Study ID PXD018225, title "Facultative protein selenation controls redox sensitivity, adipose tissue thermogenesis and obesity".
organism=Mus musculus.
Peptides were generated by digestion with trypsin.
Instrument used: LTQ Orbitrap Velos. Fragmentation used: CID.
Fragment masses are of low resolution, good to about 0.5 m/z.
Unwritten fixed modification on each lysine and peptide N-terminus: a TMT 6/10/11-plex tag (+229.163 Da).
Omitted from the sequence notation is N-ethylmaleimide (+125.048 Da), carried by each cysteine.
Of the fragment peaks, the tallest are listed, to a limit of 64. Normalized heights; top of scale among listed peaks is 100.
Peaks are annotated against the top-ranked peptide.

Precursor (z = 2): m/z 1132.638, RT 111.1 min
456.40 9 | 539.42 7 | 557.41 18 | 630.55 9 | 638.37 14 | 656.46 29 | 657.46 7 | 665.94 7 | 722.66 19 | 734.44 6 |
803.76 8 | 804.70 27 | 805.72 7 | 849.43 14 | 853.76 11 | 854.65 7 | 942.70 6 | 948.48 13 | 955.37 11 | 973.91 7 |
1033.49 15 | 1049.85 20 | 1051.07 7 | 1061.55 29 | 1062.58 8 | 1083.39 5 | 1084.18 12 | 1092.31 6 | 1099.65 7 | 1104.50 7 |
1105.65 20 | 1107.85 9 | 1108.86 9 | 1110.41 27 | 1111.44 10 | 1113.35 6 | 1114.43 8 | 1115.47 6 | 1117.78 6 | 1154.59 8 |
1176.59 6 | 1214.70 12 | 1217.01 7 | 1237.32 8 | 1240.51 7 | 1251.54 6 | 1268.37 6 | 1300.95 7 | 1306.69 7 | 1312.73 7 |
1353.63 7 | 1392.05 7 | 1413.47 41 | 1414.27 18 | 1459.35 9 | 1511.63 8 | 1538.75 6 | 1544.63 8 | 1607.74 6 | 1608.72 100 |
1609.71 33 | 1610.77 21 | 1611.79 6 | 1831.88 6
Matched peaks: 1608.72 y13, 1609.71 y13 M+1, 656.46 b4, 804.70 y13 2+, 557.41 b3, 638.37 b4-H2O, 456.40 b2, 1154.59 y9, 1511.63 y12, 657.46 b4 M+1, 539.42 b3-H2O, 1831.88 b15, 734.44 y5, 1083.39 y8
ID: IITVPPFLAYGEEGDGK (near certain)
Mods: only the fixed ones
Molecular formula: C100[13C]8H168N20[15N]2O30
Calculated monoisotopic mass: 2263.2506 Da
Protein match: Peptidyl-prolyl cis-trans isomerase FKBP9 (Fkbp9, Q9Z247)
Residues: 220-236
Organism: Mus musculus
Order not shown by the fragments: I1-I2, P6-L8, Y10-E12, E13-D15, G16-K17